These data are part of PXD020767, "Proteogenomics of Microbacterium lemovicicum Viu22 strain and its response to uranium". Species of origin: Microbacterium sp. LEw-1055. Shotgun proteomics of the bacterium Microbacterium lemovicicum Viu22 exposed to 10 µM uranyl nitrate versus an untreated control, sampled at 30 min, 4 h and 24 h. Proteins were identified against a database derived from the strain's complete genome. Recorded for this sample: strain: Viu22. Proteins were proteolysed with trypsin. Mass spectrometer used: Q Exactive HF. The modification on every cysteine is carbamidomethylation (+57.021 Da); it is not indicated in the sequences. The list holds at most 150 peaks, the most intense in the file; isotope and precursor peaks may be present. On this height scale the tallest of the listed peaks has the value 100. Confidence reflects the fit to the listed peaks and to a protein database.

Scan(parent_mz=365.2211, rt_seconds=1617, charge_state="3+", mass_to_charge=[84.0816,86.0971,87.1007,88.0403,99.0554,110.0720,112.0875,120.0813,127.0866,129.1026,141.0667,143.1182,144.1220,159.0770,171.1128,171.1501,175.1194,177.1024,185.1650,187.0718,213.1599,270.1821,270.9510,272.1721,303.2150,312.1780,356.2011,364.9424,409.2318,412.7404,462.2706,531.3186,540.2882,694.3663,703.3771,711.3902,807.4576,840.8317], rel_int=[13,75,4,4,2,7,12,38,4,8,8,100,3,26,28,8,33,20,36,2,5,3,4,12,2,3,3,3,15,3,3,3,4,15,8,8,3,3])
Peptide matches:
#1 AVVLGPERPR [0.99]
Modified residues: none
Explained intensity: 66%
Cleavages seen: 5 of 9
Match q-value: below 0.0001
Measured neutral mass: 1092.641 Da
Residues the ladder does not order: A1-V2, G5-R8
Ion assignments:
- a2, 143.1182
- immonium L/I, 86.0971
- internal VL-CO, 185.1650
- y1, 175.1194
- b2, 171.1128
- y6-NH3, 694.3663
- immonium R-NH3, 112.0875
- y2, 272.1721
- y6, 711.3902
- internal VL, 213.1599
- y4-NH3, 540.2882
- immonium L/I 13C, 87.1007
- y7²⁺, 412.7404
- b3, 270.1821
- a2 13C, 144.1220
- y8²⁺, 462.2706
- y6²⁺, 356.2011